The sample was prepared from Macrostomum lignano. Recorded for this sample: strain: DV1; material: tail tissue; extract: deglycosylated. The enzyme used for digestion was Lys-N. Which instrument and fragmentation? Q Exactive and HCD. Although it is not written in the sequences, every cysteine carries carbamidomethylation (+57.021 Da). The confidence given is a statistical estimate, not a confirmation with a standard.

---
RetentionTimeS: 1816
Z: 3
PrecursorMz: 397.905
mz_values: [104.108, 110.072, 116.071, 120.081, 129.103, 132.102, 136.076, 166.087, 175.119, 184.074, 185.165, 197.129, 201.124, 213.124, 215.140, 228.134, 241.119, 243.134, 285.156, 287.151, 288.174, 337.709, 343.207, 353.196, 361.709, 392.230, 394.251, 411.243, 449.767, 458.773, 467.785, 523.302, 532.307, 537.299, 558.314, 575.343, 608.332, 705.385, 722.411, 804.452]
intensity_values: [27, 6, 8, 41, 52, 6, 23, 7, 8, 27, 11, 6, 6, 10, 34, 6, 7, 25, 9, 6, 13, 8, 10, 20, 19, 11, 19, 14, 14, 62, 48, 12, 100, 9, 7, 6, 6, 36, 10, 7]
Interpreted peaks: 166.087 -> y1, 722.411 -> y5, 361.709 -> y5^2+, 411.243 -> y6^2+, 467.785 -> y7^2+, 532.307 -> y8^2+, 608.332 -> y4-17, 705.385 -> y5-17, 353.196 -> y5-17^2+, 804.452 -> y6-17, 523.302 -> y8-18^2+, 241.119 -> b2-17, 392.230 -> p-17^3+, 197.129 -> internal VP, 215.140 -> internal EI-28, 243.134 -> internal EI, 120.081 -> imm. F
Possible peptides:
#1 KEIVPFRRF: 0.95
Modifications: none; Calculated monoisotopic mass: 1190.6924 Da; Bond coverage: 5 of 8; Observed mass: 1190.693 Da; Order not shown by the fragments: P5-R8